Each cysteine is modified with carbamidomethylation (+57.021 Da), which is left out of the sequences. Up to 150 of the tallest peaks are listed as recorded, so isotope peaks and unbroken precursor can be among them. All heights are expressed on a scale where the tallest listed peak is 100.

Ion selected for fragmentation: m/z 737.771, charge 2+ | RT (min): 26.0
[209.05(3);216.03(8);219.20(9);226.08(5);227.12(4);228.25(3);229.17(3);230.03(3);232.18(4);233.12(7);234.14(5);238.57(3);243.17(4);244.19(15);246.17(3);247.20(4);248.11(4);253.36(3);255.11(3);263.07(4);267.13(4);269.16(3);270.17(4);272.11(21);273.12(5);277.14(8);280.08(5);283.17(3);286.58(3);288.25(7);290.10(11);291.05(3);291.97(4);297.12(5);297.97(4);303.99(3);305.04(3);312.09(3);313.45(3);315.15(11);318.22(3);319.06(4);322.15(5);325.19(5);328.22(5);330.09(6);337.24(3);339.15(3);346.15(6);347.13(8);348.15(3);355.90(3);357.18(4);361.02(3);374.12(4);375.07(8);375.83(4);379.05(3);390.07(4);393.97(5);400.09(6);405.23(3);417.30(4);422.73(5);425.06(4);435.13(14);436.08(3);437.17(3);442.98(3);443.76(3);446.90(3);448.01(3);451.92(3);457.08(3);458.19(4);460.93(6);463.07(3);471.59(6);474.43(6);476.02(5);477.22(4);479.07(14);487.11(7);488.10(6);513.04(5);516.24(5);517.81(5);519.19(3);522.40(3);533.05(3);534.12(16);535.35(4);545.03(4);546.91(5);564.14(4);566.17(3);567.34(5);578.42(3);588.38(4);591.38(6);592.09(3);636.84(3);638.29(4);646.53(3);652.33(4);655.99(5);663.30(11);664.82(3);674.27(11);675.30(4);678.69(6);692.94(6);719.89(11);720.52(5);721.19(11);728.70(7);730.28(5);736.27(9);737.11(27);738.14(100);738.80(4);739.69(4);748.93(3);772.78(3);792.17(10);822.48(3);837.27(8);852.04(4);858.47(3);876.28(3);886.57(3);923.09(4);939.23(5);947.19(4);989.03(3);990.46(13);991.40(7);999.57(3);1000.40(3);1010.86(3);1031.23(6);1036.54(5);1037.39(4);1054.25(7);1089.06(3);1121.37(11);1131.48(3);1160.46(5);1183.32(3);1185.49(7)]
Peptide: ECMDM[+15.9949]EEVMER (99%)
Mods: oxidation on M5; Monoisotopic mass: 1473.5244 Da; Explained intensity: 13%; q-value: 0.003; Protein: Uncharacterized UDP-glucosyltransferase YdhE (ydhE, O05496); Protein positions: 375-385; Neutral mass: 1473.527 Da; Residues the ladder does not order: E1-C2, E10-R11
Fragment annotation: b2-H2O+ = 272.11 | b2+ = 290.10 | y2+ = 303.99 | y3+ = 435.13 | y3+ M+1 = 436.08 | y4+ = 534.12 | y5+ = 663.30 | parent-H2O++ = 728.70 | y6+ = 792.17 | y7+ = 939.23 | y8+ = 1054.25 | y9+ = 1185.49

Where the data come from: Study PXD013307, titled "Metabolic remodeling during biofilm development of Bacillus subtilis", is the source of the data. Species: Bacillus subtilis subsp. subtilis NCIB 3610 = ATCC 6051 = DSM 10. Sample details: strain: NCIB 3610; material: pellicle biofilm cells; time: 32 h. Protein digestion was performed with trypsin. Acquired with HCD fragmentation. The fragment scans are low resolution (about ±0.5 m/z).